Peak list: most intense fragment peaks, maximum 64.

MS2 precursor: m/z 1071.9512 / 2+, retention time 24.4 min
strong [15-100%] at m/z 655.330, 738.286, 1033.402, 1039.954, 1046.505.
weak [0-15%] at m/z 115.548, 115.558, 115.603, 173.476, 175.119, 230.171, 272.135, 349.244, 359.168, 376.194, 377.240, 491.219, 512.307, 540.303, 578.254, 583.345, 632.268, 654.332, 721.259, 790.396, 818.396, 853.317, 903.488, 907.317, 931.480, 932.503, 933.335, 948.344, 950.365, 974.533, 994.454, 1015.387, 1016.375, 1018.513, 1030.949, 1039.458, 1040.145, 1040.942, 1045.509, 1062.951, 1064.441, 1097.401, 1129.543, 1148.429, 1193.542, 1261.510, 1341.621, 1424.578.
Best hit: (+229.16)-FYDYLDM(+15.99)PDC(+57.02)SDSNR (prob. 99%)
Modifications: a TMT 6/10/11-plex tag on the N-terminus, oxidation on M7 and carbamidomethylation on C10
Elemental formula: C88[13C]4H132N21[15N]O33S2
Monoisotopic mass: 2141.8873 Da
Error: +0.2 ppm
Backbone bonds with an ion: 13 of 14
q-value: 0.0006
From protein: Uncharacterized protein (CHLRE_07g321400v5, A0A2K3DJ22)
Residues: 1621-1635
Taxon: Chlamydomonas reinhardtii
Neutral mass: 2141.888 Da
Peak identities: parent-CH4SO++ (1039.954), b3 (655.330), b6 (1046.505), y9-CH4SO (1033.402), y6 (738.286), y3 (376.194), intact tag (230.171), b1 (377.240), b4 (818.396), y8 (950.365), b5 (931.480), y12-CH4SO (1424.578), a1 (349.244), b9-CH4SO (1341.621), b7-CH4SO (1129.543), a6 (1018.513), y10-CH4SO (1148.429), b2 (540.303), y9 (1097.401), y1 (175.119), parent-H2O++ (1062.951), a4 (790.396), b7 (1193.542), y11-CH4SO (1261.510), a2 (512.307), a5 (903.488), y8-NH3 (933.335), y5 (578.254), y7 (853.317), y2-NH3 (272.135), y3-NH3 (359.168), y6-NH3 (721.259), y4 (491.219)

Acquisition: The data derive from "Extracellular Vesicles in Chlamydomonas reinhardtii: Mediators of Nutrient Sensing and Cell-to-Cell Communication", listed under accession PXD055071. The sample material stems from Chlamydomonas reinhardtii. Experimental condition: material: extracellular vesicles from culture medium. Protease used: trypsin. The measurements used Orbitrap Fusion as the mass spectrometer and HCD for fragmentation.